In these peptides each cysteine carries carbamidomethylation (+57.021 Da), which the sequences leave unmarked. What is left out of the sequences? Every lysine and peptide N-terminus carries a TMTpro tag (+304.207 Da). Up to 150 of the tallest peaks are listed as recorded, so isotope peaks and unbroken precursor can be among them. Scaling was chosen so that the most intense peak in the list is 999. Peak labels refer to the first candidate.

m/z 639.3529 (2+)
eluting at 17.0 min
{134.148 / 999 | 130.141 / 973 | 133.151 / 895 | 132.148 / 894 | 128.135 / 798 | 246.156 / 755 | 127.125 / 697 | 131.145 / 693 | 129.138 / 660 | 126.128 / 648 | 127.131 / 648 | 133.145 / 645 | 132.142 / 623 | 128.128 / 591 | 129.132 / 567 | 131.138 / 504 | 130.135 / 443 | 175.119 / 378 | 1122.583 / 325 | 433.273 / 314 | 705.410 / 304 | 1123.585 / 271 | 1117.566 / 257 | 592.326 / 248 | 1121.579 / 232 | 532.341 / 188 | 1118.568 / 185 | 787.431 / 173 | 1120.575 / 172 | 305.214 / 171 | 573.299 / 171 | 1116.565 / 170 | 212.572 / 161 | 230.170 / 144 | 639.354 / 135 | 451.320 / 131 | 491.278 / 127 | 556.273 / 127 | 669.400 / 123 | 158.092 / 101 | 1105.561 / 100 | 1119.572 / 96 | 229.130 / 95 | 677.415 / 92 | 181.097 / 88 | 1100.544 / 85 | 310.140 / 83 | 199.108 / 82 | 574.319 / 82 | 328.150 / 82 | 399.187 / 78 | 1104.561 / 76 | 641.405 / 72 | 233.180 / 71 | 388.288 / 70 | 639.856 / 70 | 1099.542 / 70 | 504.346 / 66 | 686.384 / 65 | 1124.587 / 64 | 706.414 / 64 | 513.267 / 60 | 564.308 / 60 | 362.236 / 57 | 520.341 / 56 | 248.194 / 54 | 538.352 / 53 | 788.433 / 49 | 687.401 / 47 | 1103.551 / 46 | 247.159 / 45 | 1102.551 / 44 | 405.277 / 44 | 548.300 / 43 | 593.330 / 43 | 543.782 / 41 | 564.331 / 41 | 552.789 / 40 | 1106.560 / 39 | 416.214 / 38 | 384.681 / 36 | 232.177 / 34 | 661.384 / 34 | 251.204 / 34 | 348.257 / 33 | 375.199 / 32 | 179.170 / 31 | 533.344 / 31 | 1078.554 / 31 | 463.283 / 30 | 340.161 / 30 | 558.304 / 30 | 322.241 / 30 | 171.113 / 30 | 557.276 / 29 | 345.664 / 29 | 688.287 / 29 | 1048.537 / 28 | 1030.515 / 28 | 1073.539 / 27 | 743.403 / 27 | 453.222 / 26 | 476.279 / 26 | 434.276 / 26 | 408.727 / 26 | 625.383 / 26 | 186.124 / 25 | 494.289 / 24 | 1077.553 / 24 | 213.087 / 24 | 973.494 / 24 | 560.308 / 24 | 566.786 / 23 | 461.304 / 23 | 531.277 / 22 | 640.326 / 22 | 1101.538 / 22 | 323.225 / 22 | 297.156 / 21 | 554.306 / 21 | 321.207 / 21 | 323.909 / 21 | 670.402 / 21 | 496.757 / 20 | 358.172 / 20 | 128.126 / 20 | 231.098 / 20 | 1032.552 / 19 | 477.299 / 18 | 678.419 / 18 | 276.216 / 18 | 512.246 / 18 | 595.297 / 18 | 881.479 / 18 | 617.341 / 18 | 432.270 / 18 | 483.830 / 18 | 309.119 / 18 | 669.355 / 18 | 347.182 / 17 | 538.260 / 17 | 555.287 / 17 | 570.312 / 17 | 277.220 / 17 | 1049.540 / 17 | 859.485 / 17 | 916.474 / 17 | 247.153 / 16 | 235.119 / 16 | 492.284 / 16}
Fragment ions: 175.119 y1 +R, 246.156 y2 +A, 375.199 y3 +E, 573.299 y5 +PT, 686.384 y6 +L, 787.431 y7 +T, 916.474 y8 +E, 362.236 b1 +G, 491.278 b2 +E, 592.326 b3 +T, 705.410 b4 +L, 1032.552 b7 +PTE, 158.092 y1-NH3, 229.130 y2-NH3, 358.172 y3-NH3, 555.287 y5-H2O, 556.273 y5-NH3, 669.355 y6-NH3, 574.319 b3-H2O, 687.401 b4-H2O, 463.283 a2, 564.331 a3, 677.415 a4, 639.354 prec^2, 310.140 int. PTE-H2O, 328.150 int. PTE, 399.187 int. PTEA, 305.214 intact tag, 126.128 tag reporter, 127.125 tag reporter, 127.131 tag reporter, 128.126 tag reporter, 128.128 tag reporter, 128.135 tag reporter, 129.132 tag reporter, 129.138 tag reporter, 130.135 tag reporter, 130.141 tag reporter, 131.138 tag reporter, 131.145 tag reporter, 132.142 tag reporter, 132.148 tag reporter, 133.145 tag reporter, 133.151 tag reporter, 134.148 tag reporter, 247.159 y2 iso1, 492.284 b2 iso1, 557.276 y5-NH3 iso1, 593.330 b3 iso1, 639.856 prec^2 iso1, 678.419 a4 iso1, 706.414 b4 iso1, 788.433 y7 iso1
Call: GETLPTEAR
Probability: 0.99
Modifications: only the fixed ones | Theoretical neutral mass: 1276.6948 Da | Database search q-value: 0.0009 | Protein's organism: Rattus norvegicus

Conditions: The sample analysed here came from Rattus norvegicus. Recorded for this sample: material: whole brain. Protease for the digest: trypsin. Spectra were recorded on Orbitrap Fusion using HCD fragmentation.